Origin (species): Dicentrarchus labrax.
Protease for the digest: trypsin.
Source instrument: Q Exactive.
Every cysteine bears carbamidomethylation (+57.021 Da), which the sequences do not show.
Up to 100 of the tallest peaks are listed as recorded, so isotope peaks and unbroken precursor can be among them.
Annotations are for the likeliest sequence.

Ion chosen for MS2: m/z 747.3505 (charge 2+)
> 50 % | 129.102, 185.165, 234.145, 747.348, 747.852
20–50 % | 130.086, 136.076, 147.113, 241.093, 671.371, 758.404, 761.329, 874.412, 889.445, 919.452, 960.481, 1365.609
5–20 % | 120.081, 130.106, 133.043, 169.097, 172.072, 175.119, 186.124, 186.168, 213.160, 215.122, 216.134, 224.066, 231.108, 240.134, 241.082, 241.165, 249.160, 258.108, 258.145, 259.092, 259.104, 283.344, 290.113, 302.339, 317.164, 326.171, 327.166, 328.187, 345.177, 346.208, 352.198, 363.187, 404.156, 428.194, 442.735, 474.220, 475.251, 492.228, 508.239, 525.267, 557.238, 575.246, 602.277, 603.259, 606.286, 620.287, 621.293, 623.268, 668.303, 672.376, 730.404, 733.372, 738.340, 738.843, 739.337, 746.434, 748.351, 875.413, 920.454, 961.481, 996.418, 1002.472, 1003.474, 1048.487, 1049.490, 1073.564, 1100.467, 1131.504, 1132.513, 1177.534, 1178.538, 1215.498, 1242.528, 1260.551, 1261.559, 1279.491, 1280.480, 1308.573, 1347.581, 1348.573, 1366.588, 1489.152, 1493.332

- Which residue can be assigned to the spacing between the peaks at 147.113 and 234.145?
  Observed 87.032, residue mass 87.032, matched to serine (S).

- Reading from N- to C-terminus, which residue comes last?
  Lysine (K)

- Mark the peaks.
  129.102 → y1-H2O
130.086 → y1-NH3
130.106 → y1-H2O isotope
147.113 → y1
169.097 → b2-NH3
186.124 → b2
216.134 → y2-H2O
234.145 → y2
317.164 → b3
345.177 → y3-H2O
363.187 → y3
428.194 → b4-H2O
474.220 → y4-H2O
492.228 → y4
557.238 → b5-H2O
575.246 → b5
602.277 → y5-H2O
603.259 → y5-NH3
620.287 → y5
621.293 → y5 isotope
733.372 → y6
738.340 → prec-H2O^2
738.843 → prec-NH3^2
747.348 → prec^2
747.852 → prec^2 isotope
748.351 → prec^2 2nd isotope
761.329 → b6
874.412 → b7
875.413 → b7 isotope
919.452 → y7
920.454 → y7 isotope
1002.472 → b8
1003.474 → b8 isotope
1048.487 → y8
1049.490 → y8 isotope
1131.504 → b9
1132.513 → b9 isotope
1177.534 → y9
1178.538 → y9 isotope
1242.528 → b10-H2O
1260.551 → b10
1261.559 → b10 isotope
1308.573 → y10
1347.581 → b11
1348.573 → b11 isotope
1365.609 → y11

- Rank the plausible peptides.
  KGMEEWIQEESK
Estimated probability: 0.99
Probably co-isolated: NGSYIAMSPVEAQK (2+, m/z 747.87): b2 172.072, b3 259.104, y3 346.208, y4 475.251, b6 606.286, y6 671.371, y7 758.404, y8 889.445, y9 960.481, y10 1073.564